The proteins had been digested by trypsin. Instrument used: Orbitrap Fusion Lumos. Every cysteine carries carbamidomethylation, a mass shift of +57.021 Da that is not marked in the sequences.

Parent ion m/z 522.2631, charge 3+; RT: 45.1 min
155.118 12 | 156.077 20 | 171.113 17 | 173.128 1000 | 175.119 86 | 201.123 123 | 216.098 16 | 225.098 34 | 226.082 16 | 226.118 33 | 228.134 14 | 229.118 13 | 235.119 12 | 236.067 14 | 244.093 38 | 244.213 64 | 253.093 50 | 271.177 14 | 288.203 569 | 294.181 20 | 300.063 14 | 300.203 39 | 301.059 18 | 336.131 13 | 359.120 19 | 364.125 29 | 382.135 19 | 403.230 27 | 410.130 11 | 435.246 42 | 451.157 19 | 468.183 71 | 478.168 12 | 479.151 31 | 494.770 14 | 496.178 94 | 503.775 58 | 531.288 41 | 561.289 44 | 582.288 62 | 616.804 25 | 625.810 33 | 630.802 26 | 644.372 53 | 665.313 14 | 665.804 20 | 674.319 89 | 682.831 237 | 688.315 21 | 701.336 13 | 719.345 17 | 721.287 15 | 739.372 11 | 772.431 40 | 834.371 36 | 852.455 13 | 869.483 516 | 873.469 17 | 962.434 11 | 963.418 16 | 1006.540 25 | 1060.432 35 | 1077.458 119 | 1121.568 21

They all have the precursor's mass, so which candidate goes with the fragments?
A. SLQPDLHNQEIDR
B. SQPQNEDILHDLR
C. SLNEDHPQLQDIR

It's C: SLNEDHPQLQDIR.

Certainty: 0.99
Ion assignments: y1 175.119 | y2 288.203 | y3 403.230 | y4 531.288 | y5 644.372 | y6 772.431 | y7 869.483 | y7^2+ 435.246 | y8 1006.540 | y8^2+ 503.775 | y9 1121.568 | y9^2+ 561.289 | y10^2+ 625.810 | y11^2+ 682.831 | y12^2+ 739.372 | b2 201.123 | y2-NH3 271.177 | y7-NH3 852.455 | y8-H2O^2+ 494.770 | y10-H2O^2+ 616.804 | y11-NH3^2+ 674.319 | a2 173.128 | int(NE-CO) 216.098 | int(DH-CO) 225.098 | int(NE-H2O) 226.082 | int(PQ) 226.118 | int(LN) 228.134 | int(DI) 229.118 | int(HP) 235.119 | int(NE) 244.093 | int(DH) 253.093 | int(NED) 359.120 | int(EDH-H2O) 364.125 | int(EDH) 382.135 | int(NEDH) 496.178 | int(PQLQD) 582.288